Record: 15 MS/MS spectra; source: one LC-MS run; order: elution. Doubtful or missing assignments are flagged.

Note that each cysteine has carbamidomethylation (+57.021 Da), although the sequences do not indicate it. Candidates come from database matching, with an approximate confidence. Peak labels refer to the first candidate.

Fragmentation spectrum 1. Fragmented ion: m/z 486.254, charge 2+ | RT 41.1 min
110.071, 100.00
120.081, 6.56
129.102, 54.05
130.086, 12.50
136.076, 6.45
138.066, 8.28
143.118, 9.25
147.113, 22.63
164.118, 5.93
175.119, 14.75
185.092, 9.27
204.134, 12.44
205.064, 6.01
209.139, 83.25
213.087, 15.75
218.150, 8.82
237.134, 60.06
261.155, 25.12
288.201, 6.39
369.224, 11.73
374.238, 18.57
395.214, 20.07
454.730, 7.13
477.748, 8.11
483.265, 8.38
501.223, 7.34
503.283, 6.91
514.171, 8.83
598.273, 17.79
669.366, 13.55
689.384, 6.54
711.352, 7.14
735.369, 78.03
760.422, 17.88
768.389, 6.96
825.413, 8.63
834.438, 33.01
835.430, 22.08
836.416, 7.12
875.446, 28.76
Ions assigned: 147.113 is y1+, 204.134 is y2+, 261.155 is y3+, 374.238 is y4+, 503.283 is y5+, 735.369 is y7+, 834.438 is y8+, 237.134 is b2+, 711.352 is b6+, 129.102 is y1-H2O+, 130.086 is y1-NH3+, 209.139 is a2+, 110.071 is Imm-H
Peptide: HVTMELGGK (high)
Elemental formula: C41H70N12O13S; Intensity explained: 63%; Backbone bonds with an ion: 7 of 8

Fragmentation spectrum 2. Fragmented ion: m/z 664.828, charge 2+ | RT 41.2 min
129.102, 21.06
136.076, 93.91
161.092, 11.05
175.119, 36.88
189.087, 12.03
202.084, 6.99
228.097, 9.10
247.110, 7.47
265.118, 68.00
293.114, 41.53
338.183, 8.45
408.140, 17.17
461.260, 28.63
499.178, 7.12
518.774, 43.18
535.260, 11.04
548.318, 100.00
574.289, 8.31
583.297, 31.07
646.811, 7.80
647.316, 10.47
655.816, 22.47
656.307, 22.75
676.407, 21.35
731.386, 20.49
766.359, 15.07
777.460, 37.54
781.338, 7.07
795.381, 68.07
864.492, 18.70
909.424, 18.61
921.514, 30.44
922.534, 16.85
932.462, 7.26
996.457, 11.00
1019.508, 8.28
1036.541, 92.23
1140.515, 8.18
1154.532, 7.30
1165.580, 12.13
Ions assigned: 175.119 is y1+, 338.183 is y2+, 548.318 is y4+, 676.407 is y5+, 777.460 is y6+, 864.492 is y7+, 921.514 is y8+, 461.260 is y8++, 1036.541 is y9+, 518.774 is y9++, 1165.580 is y10+, 583.297 is y10++, 293.114 is b2+, 408.140 is b3+, 781.338 is b7+, 1154.532 is b10+, 1019.508 is y9-NH3+, 574.289 is y10-H2O++, 265.118 is a2+, 655.816 is prec-H2O++, 656.307 is prec-NH3++, 136.076 is Imm-Y
Peptide: YEDGSTKPLYR (high)
Elemental formula: C59H89N15O20; Intensity explained: 74%; Backbone bonds with an ion: 9 of 10
Probable second peptide in the scan: STGSSNPYNM[Oxidation]VR, charge 2, m/z 664.80; its peaks: 189.087 is b2+, 795.381 is y6+, 909.424 is y7+, 996.457 is y8+, 1140.515 is y10+

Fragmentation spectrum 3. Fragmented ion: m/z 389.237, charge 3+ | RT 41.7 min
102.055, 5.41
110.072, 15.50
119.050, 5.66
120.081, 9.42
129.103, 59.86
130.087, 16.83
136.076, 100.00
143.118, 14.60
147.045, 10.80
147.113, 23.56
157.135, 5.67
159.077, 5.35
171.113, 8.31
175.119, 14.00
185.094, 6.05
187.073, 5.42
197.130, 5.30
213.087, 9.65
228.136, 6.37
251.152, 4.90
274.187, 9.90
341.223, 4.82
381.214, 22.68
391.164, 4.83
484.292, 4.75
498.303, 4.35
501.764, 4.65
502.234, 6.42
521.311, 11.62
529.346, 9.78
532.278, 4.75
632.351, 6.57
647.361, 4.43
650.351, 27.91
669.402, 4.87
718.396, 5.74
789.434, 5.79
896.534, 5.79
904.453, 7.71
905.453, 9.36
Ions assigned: 147.113 is y1+, 341.223 is y3+, 669.402 is y6+, 896.534 is y9+, 498.303 is y10++, 171.113 is b2+, 129.103 is y1-H2O+, 130.087 is y1-NH3+, 143.118 is a2+, 102.055 is Imm-E
Peptide: VAVGAVAKEPPK (fairly high)
Elemental formula: C53H92N14O15; Intensity explained: 30%; Backbone bonds with an ion: 5 of 11
Probable second peptide in the scan: YPDAAYHTVK, charge 3, m/z 388.86; its peaks: 484.292 is y4+, 647.361 is y5+, 718.396 is y6+, 789.434 is y7+

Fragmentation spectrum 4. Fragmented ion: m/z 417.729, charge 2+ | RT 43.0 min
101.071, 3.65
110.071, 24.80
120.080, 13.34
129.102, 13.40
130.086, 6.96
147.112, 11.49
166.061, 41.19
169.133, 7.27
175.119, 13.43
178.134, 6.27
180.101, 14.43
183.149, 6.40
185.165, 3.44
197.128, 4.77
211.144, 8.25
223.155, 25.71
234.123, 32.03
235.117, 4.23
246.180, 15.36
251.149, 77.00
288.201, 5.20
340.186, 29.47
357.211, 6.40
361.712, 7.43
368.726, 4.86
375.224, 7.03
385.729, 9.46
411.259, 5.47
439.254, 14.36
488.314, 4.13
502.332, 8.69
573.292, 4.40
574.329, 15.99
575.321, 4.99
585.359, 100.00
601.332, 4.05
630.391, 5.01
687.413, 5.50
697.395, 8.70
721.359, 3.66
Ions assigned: 175.119 is y1+, 288.201 is y2+, 502.332 is y4+, 630.391 is y5+, 687.413 is y6+, 385.729 is prec-CH4SO++, 101.071 is Imm-Q
Peptide: M[Oxidation]GQTLIR (fairly high)
Elemental formula: C34H63N11O11S; Intensity explained: 9%; Backbone bonds with an ion: 5 of 6

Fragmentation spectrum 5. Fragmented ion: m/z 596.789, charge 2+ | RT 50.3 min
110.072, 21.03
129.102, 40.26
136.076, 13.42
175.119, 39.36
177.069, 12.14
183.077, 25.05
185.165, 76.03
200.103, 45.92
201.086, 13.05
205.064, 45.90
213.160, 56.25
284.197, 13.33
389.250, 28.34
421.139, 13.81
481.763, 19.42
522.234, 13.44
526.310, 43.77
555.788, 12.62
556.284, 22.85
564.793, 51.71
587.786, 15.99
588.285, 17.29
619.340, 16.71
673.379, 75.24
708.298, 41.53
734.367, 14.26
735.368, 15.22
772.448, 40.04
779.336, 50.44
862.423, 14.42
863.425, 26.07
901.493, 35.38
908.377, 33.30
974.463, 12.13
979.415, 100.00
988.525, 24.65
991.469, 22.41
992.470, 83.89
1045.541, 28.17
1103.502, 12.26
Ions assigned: 175.119 is y1+, 389.250 is y3+, 526.310 is y4+, 673.379 is y5+, 772.448 is y6+, 901.493 is y7+, 988.525 is y8+, 1045.541 is y9+, 205.064 is b2+, 421.139 is b4+, 177.069 is a2+, 564.793 is prec-CH4SO++, 587.786 is prec-H2O++, 588.285 is prec-NH3++, 110.072 is Imm-H
Peptide: M[Oxidation]GSEVFHTLR (high)
Elemental formula: C51H81N15O16S; Intensity explained: 38%; Backbone bonds with an ion: 8 of 9

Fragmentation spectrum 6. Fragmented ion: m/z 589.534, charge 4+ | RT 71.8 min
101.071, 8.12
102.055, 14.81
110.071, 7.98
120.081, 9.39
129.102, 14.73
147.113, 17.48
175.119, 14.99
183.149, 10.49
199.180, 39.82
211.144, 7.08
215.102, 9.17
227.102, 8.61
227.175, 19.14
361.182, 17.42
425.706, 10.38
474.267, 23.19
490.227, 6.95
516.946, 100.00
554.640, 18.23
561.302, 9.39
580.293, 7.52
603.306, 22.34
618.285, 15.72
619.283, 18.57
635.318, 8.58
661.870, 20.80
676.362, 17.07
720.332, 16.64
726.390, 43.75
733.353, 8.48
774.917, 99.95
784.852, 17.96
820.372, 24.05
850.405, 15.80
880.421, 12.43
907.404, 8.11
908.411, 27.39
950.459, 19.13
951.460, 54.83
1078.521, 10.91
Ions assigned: 175.119 is y1+, 361.182 is y3+, 474.267 is y4+, 603.306 is y5+, 720.332 is b13++, 784.852 is b14++, 820.372 is b15++, 101.071 is Imm-Q, 102.055 is Imm-E, 110.071 is Imm-H, 120.081 is Imm-F
Peptide: TGHTTVFVTHDQDEALELADR (fairly high)
Elemental formula: C100H155N29O37; Intensity explained: 21%; Backbone bonds with an ion: 7 of 20

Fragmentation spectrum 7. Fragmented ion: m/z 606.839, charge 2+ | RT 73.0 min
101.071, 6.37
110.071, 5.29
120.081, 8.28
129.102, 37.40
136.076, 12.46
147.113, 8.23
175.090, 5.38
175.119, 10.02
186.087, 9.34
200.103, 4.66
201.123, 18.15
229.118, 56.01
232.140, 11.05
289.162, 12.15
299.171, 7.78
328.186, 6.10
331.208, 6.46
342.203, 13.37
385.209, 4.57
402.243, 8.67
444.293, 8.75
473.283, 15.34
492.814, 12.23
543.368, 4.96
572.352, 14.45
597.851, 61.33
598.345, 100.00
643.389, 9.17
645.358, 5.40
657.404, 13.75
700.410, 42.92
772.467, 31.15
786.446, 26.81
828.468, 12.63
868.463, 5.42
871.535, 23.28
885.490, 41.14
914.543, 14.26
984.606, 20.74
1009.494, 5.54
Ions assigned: 175.119 is y1+, 232.140 is y2+, 289.162 is y3+, 402.243 is y4+, 473.283 is y5+, 572.352 is y6+, 643.389 is y7+, 700.410 is y8+, 828.468 is y9+, 885.490 is y10+, 229.118 is b2+, 328.186 is b3+, 385.209 is b4+, 868.463 is y10-NH3+, 201.123 is a2+, 299.171 is internal GAVA, 101.071 is Imm-Q
Peptide: LDVGQGAVAIGGR (high)
Elemental formula: C51H89N17O17; Intensity explained: 39%; Backbone bonds with an ion: 11 of 12

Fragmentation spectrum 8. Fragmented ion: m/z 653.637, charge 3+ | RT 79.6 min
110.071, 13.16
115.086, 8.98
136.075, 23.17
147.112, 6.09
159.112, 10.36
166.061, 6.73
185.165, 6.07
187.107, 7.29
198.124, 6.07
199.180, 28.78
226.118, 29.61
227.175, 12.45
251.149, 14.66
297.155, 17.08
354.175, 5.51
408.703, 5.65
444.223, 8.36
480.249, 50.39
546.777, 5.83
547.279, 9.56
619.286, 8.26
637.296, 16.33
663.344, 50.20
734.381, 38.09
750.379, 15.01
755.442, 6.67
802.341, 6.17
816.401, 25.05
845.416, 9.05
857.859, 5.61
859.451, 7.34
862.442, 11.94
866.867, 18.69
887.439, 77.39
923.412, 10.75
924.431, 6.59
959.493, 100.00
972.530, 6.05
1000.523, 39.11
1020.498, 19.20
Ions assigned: 1020.498 is y8+, 866.867 is y14++, 923.412 is y15++, 227.175 is b2+, 802.341 is b7+, 857.859 is y14-H2O++, 199.180 is a2+, 110.071 is Imm-H, 136.075 is Imm-Y
Peptide: ILEDSEDHPDVEELYR (fairly high)
Elemental formula: C84H127N21O33; Intensity explained: 18%; Backbone bonds with an ion: 4 of 15
Probable second peptide in the scan: IHPGTFYALPQAPQQYK, charge 3, m/z 653.67; its peaks: 147.112 is y1+, 251.149 is b2+, 663.344 is y5+, 734.381 is y6+, 816.401 is b7+, 862.442 is y7+, 887.439 is b8+, 959.493 is y8+, 1000.523 is b9+

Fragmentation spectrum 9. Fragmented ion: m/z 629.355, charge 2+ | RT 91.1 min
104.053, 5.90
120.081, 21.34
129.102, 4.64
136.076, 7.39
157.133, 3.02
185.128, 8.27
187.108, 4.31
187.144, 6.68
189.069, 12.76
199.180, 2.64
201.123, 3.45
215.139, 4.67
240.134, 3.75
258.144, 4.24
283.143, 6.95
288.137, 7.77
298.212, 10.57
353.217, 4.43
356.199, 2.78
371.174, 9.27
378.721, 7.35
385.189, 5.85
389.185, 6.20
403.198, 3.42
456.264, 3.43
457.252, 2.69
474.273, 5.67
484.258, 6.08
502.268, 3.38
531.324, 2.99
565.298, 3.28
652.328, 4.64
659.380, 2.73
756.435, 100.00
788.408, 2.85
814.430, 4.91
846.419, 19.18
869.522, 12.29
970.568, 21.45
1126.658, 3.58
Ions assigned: 531.324 is y5+, 659.380 is y6+, 756.435 is y7+, 378.721 is y7++, 869.522 is y8+, 970.568 is y9+, 1126.658 is y11+, 189.069 is b2+, 288.137 is b3+, 389.185 is b4+, 502.268 is b5+, 371.174 is b4-H2O+, 484.258 is b5-H2O+, 474.273 is a5+, 187.144 is internal TL-CO, 201.123 is internal VT, 215.139 is internal TL, 240.134 is internal GVT-H2O, 258.144 is internal GVT, 104.053 is Imm-M
Peptide: MGVTLPQGVLSR (high)
Elemental formula: C54H96N16O16S; Intensity explained: 65%; Backbone bonds with an ion: 7 of 11

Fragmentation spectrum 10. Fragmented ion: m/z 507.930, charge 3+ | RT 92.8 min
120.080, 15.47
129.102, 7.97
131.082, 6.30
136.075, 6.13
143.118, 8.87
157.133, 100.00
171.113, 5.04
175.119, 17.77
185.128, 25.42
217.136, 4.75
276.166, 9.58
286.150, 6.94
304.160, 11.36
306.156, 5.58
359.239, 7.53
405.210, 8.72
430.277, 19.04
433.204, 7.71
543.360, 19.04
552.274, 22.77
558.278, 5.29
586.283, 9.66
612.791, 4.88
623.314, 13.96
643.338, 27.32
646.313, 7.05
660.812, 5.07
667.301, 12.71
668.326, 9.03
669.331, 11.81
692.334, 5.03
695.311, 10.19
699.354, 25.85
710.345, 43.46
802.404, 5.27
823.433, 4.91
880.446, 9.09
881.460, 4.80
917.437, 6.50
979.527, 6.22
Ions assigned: 175.119 is y1+, 276.166 is y2+, 405.210 is y3+, 552.274 is y4+, 623.314 is y5+, 710.345 is y6+, 823.433 is y7+, 171.113 is b2+, 586.283 is b6+, 692.334 is y6-H2O+, 143.118 is a2+, 120.080 is Imm-F
Peptide: GLGKDDILSAFETR (fairly high)
Elemental formula: C66H108N18O23; Intensity explained: 30%; Backbone bonds with an ion: 9 of 13
Probable second peptide in the scan: LATHDATLGVLAALR, charge 3, m/z 507.96; its peaks: 185.128 is b2+, 359.239 is y3+, 430.277 is y4+, 543.360 is y5+, 880.446 is b9+

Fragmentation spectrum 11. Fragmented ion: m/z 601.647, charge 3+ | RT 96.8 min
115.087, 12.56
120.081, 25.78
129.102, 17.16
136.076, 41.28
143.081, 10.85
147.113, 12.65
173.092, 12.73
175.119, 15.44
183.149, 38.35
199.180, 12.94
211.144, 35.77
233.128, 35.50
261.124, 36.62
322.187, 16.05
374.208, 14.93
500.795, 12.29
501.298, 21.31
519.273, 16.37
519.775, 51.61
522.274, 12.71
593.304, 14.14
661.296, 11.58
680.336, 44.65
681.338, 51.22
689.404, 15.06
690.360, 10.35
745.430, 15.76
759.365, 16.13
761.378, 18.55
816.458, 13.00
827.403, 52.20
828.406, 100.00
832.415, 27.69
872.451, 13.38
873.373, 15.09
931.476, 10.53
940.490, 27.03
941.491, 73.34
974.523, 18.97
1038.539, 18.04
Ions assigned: 147.113 is y1+, 761.378 is y8+, 832.415 is y9+, 931.476 is y10+, 143.081 is b2+, 759.365 is b8+, 872.451 is b9+, 129.102 is y1-H2O+, 115.087 is a2+, 120.081 is Imm-F
Peptide: AAGFTDPVLVAANDGVGTK (fairly high)
Elemental formula: C79H127N21O27; Intensity explained: 16%; Backbone bonds with an ion: 6 of 18
Probable second peptide in the scan: YPLFSAAEFR, charge 2, m/z 600.81; its peaks: 175.119 is y1+, 261.124 is b2+, 322.187 is y2+, 374.208 is b3+, 593.304 is y5+, 680.336 is y6+, 827.403 is y7+, 940.490 is y8+

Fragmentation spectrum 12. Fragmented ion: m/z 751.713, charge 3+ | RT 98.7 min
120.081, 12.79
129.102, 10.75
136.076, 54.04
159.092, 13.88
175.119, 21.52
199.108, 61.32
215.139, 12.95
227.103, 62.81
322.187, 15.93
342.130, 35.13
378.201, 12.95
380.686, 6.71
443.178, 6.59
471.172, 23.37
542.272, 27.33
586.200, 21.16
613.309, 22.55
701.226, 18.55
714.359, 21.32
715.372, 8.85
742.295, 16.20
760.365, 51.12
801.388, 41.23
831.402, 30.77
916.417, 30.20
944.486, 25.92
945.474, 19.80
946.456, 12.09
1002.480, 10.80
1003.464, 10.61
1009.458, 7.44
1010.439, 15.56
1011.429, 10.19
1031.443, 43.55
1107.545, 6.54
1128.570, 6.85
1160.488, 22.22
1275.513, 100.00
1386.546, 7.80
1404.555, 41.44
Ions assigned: 760.365 is y7+, 380.686 is y7++, 831.402 is y8+, 944.486 is y9+, 1107.545 is y10+, 129.102 is y1-H2O+, 1128.570 is b10-H2O+, 378.201 is internal TYL, 120.081 is Imm-F, 136.076 is Imm-Y
Peptide: EQFKDLGINTYLAPADCVAK (low)

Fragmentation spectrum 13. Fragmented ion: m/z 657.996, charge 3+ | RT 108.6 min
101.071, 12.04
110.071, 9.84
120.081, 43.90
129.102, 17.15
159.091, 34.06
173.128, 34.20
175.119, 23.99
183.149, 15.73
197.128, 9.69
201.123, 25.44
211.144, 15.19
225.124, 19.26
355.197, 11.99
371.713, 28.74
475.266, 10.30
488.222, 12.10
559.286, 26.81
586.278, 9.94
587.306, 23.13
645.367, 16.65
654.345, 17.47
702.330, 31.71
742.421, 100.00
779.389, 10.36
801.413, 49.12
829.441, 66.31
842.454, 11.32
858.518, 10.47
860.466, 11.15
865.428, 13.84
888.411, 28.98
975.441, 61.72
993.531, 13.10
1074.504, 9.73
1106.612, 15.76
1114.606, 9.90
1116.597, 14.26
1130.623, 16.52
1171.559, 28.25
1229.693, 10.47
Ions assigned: 175.119 is y1+, 587.306 is y4+, 702.330 is y5+, 888.411 is y6+, 975.441 is y7+, 488.222 is y7++, 1074.504 is y8+, 1171.559 is y9+, 586.278 is y9++, 865.428 is y14++, 654.345 is b6+, 801.413 is b7+, 225.124 is b2-H2O+, 183.149 is internal LP-CO, 197.128 is internal PV, 211.144 is internal LP, 559.286 is internal PDKAF, 101.071 is Imm-Q, 110.071 is Imm-H, 120.081 is Imm-F, 159.091 is Imm-W
Peptide: [Acetyl]-SLPDKAFPVSWDQFHR (high)
Elemental formula: C92H130N24O25; Intensity explained: 53%; Backbone bonds with an ion: 9 of 15
Probable second peptide in the scan: KLLDQFLGSQVPGLGGSVR, charge 3, m/z 657.71; its peaks: 645.367 is y7+, 742.421 is y8+, 1130.623 is b10+, 1229.693 is b11+

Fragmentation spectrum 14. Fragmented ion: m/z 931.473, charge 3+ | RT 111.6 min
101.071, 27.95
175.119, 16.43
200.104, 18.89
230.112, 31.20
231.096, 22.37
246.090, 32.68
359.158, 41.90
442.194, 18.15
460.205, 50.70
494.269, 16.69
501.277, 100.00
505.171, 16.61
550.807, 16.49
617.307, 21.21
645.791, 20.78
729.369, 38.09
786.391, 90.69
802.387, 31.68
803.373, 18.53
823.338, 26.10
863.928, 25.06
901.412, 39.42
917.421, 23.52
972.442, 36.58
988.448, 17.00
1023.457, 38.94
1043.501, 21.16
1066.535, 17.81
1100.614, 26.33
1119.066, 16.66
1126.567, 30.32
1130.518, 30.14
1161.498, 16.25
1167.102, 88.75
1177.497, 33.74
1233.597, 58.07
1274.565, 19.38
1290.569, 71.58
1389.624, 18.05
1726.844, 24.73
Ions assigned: 175.119 is y1+, 823.338 is y6+, 1023.457 is y8+, 1233.597 is y10+, 617.307 is y10++, 1726.844 is y15+, 863.928 is y15++, 1167.102 is y22++, 231.096 is b2+, 359.158 is b3+, 460.205 is b4+, 1066.535 is b11+, 729.369 is y12-H2O++, 442.194 is b4-H2O+, 494.269 is internal PPGGGK, 101.071 is Imm-Q
Peptide: TEQTPPGGGKLPPGIEPISIMEEMQR (fairly high)
Elemental formula: C120H198N32O40S2; Intensity explained: 41%; Backbone bonds with an ion: 8 of 25
Probable second peptide in the scan: NM[Oxidation]ITGAAQMDGAILVCSAADGPMPQTR, charge 3, m/z 931.43; its peaks: 501.277 is y4+, 786.391 is y7+, 803.373 is b8+, 901.412 is y8+, 1130.518 is y11+, 1177.497 is b12+, 1389.624 is y13+

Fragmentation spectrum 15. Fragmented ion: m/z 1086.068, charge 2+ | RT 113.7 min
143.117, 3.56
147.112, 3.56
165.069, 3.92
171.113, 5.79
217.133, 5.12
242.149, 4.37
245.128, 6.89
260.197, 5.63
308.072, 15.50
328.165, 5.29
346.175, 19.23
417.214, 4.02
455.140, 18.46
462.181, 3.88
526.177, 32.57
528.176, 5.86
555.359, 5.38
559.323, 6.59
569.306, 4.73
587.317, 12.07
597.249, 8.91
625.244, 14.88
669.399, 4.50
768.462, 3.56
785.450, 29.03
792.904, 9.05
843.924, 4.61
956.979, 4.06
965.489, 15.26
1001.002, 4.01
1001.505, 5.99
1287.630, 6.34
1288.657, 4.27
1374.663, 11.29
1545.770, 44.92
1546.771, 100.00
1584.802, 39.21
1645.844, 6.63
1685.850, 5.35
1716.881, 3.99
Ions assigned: 147.112 is y1+, 260.197 is y2+, 785.450 is y8+, 1287.630 is y12+, 1374.663 is y13+, 1584.802 is y15+, 792.904 is y15++, 1685.850 is y16+, 965.489 is y18++, 1001.002 is y19++, 171.113 is b2+, 242.149 is b3+, 587.317 is b6+, 956.979 is y18-NH3++, 569.306 is b6-H2O+, 143.117 is a2+, 559.323 is a6+, 328.165 is internal PFT-H2O, 346.175 is internal PFT, 417.214 is internal APFT, 1001.505 is y19++ 13C
Peptide: GIAPFTPLSCDNLPSNGAVLK (fairly high)
Elemental formula: C96H155N25O30S; Intensity explained: 41%; Backbone bonds with an ion: 9 of 20
Probable second peptide in the scan: M[Oxidation]CFAVPCEEYVVNPVLAR, charge 2, m/z 1085.51; its peaks: 308.072 is b2+, 455.140 is b3+, 526.177 is b4+, 555.359 is y5+, 625.244 is b5+, 669.399 is y6+, 1545.770 is y13+

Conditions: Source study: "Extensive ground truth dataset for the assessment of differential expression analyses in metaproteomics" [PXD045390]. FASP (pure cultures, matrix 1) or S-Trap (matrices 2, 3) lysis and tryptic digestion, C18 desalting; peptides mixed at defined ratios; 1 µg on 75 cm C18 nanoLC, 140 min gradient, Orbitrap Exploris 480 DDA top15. Protein cleavage by trypsin. Fragmentation was carried out by HCD, with Orbitrap Exploris 480 as the instrument.